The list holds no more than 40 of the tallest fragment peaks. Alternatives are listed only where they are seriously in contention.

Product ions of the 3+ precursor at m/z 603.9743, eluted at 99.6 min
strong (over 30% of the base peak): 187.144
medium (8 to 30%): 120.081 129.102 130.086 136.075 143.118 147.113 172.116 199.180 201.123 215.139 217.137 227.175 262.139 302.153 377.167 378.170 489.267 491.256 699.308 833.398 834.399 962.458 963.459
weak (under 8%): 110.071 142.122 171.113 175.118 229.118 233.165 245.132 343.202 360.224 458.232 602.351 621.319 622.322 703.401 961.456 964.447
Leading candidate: TITLEVEPSDTIENVK with a sodium ion in place of a proton (+21.982 Da) (unlocalised), uncertain, 40%
Precursor neutral mass: 1808.901 Da
Labelled peaks:
m/z 187.144: a2
m/z 147.113: y1
m/z 215.139: b2
m/z 129.102: y1-H2O
m/z 489.267: y4
m/z 130.086: y1-NH3
m/z 602.351: y5
m/z 360.224: y3
m/z 343.202: y3-NH3
m/z 703.401: y6

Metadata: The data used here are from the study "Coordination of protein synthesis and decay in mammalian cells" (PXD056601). Species: Mus musculus. The enzyme used for digestion was trypsin. Fragmentation by HCD; spectra measured on Orbitrap Exploris 480.